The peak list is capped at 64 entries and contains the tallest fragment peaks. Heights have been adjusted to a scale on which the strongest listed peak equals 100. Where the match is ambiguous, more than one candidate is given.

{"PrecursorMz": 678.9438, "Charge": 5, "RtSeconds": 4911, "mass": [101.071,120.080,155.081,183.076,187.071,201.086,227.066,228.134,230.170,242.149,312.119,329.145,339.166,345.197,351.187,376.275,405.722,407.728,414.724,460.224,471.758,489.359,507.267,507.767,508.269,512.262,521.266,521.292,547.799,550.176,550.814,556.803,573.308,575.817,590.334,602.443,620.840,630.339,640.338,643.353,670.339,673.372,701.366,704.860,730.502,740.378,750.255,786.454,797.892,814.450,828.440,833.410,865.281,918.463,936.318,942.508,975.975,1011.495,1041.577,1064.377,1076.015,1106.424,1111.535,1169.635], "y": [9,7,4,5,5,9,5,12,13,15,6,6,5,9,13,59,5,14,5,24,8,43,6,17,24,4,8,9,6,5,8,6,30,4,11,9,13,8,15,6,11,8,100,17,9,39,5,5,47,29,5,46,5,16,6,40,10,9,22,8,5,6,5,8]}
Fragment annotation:
  376.275 y1
  489.359 y2
  602.443 y3
  730.502 y4
  575.817 y7^2
  640.338 y8^2
  704.860 y9^2
  740.378 y10^2
  797.892 y11^2
  833.410 y12^2
  918.463 y14^2
  975.975 y15^2
  1011.495 y16^2
  1076.015 y17^2
  1111.535 y18^2
  345.197 b1
  460.224 b2
  573.308 b3
  701.366 b4
  814.450 b5
  942.508 b6
  1041.577 b7
  1169.635 b8
  673.372 a4
  786.454 a5
  183.076 internal AE-H2O
  187.071 internal AD
  201.086 internal AE
  228.134 internal QV
  242.149 internal LQ
  329.145 internal QAE
  550.176 internal ERC(mmts)D
  101.071 immonium Q
  230.170 cleaved tag
Peptide: (tmt)-N(deam)DLQLQVQAEADGLADAEERC(mmts)DQLIK(tmt)
Probability: 99%
Close rivals: none
Modifications: a TMT 6/10/11-plex tag on the N-terminus, deamidation on N1, methylthio (MMTS) blocking on C21 and a TMT 6/10/11-plex tag on K26
Explained intensity: 74%
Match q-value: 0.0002
Observed mass: 3389.683 Da
Residues whose order the peaks leave open: G13-L14, R20-D22

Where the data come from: Taxonomy: Mus musculus. Protein digestion was performed with trypsin. MS/MS acquired on Orbitrap Fusion Lumos.